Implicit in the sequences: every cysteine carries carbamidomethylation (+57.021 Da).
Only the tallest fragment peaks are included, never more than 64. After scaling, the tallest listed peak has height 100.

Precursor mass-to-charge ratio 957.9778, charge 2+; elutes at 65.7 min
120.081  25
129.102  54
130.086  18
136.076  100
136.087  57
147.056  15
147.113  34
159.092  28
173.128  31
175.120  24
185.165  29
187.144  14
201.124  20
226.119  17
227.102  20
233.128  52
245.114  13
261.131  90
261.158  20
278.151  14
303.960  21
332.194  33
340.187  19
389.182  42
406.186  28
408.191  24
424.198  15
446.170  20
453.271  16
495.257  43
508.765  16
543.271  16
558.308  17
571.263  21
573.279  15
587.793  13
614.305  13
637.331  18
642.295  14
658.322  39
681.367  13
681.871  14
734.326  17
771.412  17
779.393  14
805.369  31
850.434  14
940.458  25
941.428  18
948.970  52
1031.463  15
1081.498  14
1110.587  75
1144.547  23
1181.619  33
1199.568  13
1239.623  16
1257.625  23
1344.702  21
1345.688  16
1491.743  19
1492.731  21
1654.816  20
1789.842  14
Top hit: not identified

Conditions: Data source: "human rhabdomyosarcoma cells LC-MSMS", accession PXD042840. organism=Homo sapiens. The sample: run type: blank. Protease: trypsin. Fragmentation was carried out by HCD, with Q Exactive HF as the instrument.